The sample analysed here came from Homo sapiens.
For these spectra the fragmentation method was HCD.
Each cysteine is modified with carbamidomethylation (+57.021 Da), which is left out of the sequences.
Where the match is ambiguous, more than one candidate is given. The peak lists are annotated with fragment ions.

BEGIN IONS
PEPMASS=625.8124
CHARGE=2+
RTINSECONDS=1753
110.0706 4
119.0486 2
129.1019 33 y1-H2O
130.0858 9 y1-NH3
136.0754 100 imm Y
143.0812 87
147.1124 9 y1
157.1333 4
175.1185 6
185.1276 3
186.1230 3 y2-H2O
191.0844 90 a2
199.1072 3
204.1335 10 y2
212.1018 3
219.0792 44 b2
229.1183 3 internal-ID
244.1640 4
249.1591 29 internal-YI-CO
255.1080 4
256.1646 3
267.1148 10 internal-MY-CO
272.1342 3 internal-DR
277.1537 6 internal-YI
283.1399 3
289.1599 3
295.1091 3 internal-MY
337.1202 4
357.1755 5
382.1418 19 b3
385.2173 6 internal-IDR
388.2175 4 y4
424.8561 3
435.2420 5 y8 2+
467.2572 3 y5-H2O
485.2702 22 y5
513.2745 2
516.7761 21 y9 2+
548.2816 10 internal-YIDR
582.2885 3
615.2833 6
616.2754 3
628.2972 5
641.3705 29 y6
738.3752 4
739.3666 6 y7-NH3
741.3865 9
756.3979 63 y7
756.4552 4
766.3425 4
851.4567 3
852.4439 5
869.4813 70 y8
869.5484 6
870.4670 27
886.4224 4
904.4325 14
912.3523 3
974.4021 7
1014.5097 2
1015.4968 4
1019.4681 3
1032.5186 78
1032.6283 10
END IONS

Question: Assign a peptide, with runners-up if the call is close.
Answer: SMYIDRPPSGK
Confidence: firm, 99%
Also possible: none found

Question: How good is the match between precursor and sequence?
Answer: The calculated m/z equals 625.8135; accordingly, the error equals -1.8 ppm.

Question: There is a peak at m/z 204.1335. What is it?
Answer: m/z 204.1335 is due to y2, that is, the last 2 residues (GK), charge 1+.

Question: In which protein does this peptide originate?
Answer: Lymphocyte cytosolic protein 2 (LCP2, Q13094), residues 171 to 181.

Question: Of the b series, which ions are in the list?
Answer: b2 and b3.